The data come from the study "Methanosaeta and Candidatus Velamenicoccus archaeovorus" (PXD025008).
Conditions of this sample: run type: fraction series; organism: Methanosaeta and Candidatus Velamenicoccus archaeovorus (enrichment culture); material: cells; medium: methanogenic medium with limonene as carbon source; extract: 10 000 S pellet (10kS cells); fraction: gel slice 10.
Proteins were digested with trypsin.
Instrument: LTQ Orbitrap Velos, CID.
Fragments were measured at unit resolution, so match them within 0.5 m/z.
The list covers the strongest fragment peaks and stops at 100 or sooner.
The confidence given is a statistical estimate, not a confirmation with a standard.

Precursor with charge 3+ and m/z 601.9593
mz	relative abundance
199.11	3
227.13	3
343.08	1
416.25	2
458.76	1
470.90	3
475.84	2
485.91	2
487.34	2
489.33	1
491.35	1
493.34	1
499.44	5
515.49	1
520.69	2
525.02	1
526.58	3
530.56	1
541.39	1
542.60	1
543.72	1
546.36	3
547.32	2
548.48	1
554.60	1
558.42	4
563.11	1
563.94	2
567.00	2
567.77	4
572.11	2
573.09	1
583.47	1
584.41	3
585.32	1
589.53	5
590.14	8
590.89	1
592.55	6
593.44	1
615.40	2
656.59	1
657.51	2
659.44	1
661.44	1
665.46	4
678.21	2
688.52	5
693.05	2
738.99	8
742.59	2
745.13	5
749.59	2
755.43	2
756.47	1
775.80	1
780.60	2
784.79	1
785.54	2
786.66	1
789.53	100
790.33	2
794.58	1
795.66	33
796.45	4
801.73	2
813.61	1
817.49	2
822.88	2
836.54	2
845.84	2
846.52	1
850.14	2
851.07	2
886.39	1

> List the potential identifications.
LITFDQLHSAMDEQR, 0.99

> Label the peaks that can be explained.
789.53 = y13²⁺; 738.99 = y12²⁺; 665.46 = y11²⁺; 227.13 = b2; 199.11 = a2; 678.21 = y5

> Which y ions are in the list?
y5, y11, y12 and y13.

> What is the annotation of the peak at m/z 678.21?
m/z 678.21 corresponds to y5, i.e. the last 5 residues (MDEQR), charge 1+.